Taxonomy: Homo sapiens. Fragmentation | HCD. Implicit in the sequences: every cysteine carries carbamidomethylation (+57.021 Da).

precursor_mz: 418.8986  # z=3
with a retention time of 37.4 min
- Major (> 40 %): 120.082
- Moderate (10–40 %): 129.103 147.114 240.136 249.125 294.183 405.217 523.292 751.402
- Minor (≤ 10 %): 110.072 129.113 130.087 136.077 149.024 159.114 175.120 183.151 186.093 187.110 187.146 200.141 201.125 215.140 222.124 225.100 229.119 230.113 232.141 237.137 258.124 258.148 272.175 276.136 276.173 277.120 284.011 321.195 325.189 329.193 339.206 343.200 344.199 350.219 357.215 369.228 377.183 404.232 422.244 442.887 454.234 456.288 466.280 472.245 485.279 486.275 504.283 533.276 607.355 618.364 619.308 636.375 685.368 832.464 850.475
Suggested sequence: FEKVDLTQFK
Confidence in the match: 99%
Mods: none; Chemical formula: C59H91N13O17; Monoisotopic mass: 1253.6656 Da; Explained intensity: 76%; Protein match: Ketohexokinase (KHK, P50053); Residues: 125-134; Protein's organism: Homo sapiens; Stretches of unproven order: F1-E2
Identified fragments: 147.114 -> y1+, 294.183 -> y2+, 422.244 -> y3+, 523.292 -> y4+, 636.375 -> y5+, 751.402 -> y6+, 850.475 -> y7+, 277.120 -> b2+, 405.217 -> b3+, 504.283 -> b4+, 619.308 -> b5+, 129.103 -> y1-H2O+, 130.087 -> y1-NH3+, 276.173 -> y2-H2O+, 404.232 -> y3-H2O+, 618.364 -> y5-H2O+, 832.464 -> y7-H2O+, 486.275 -> b4-H2O+, 249.125 -> a2+, 187.146 -> int LT-CO, 201.125 -> int DL-CO, 215.140 -> int LT, 229.119 -> int DL, 240.136 -> int EK-H2O, 258.148 -> int EK, 276.136 -> int QF, 339.206 -> int EKV-H2O, 343.200 -> int KVD, 357.215 -> int EKV, 377.183 -> int TQF, 456.288 -> int KVDL, 472.245 -> int EKVD, 120.082 -> imm F